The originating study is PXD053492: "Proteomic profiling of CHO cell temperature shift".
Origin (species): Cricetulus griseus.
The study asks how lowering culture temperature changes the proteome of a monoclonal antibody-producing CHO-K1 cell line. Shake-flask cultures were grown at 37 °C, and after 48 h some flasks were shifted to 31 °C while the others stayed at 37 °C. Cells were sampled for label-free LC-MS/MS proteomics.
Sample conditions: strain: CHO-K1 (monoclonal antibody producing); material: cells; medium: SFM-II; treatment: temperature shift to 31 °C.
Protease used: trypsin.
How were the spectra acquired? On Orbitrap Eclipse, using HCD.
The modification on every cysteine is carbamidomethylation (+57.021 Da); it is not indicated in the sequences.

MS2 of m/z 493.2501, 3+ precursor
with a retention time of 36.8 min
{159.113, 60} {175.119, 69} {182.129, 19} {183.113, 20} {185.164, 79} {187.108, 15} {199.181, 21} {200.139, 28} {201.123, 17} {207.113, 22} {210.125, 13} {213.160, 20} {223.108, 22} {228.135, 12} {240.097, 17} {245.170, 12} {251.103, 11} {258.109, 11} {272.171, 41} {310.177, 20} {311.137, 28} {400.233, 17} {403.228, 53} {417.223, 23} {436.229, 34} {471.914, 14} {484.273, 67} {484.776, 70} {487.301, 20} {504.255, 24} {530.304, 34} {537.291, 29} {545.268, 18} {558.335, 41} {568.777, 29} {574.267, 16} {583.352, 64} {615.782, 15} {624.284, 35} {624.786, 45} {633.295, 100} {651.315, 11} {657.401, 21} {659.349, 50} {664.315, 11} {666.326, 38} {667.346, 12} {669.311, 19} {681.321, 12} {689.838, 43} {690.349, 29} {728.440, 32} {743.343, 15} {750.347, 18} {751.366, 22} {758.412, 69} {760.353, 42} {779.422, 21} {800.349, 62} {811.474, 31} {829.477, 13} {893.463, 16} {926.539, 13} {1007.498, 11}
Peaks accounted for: 175.119 = y1 +R, 272.171 = y2 +P, 400.233 = y3 +Q, 537.291 = y4 +H, 666.326 = y5 +E, 779.422 = y6 +L, 893.463 = y7 +N, 1007.498 = y8 +N, 504.255 = y8^2, 568.777 = y9^2 +E, 633.295 = y10^2 +E, 689.838 = y11^2 +L, 213.160 = b2 +VL, 624.284 = y10-H2O^2, 624.786 = y10-NH3^2, 681.321 = b6-H2O, 185.164 = a2
Assignment: VLEENNLEHQPR
Probability: 0.99
Calculated monoisotopic mass: 1476.7321 Da
Error: -2.5 ppm
Source protein: Oxysterol-binding protein (Osbpl3, A0A8C2MEM6)
Position in protein: 841-852
Species: Cricetulus griseus
Neutral mass: 1476.728 Da
Order not fixed by the main ion series: none
Likely interfering peptide: EQAVALAQR (2+), giving 258.109 = b2, 487.301 = y4, 558.335 = y5, 657.401 = y6, 728.440 = y7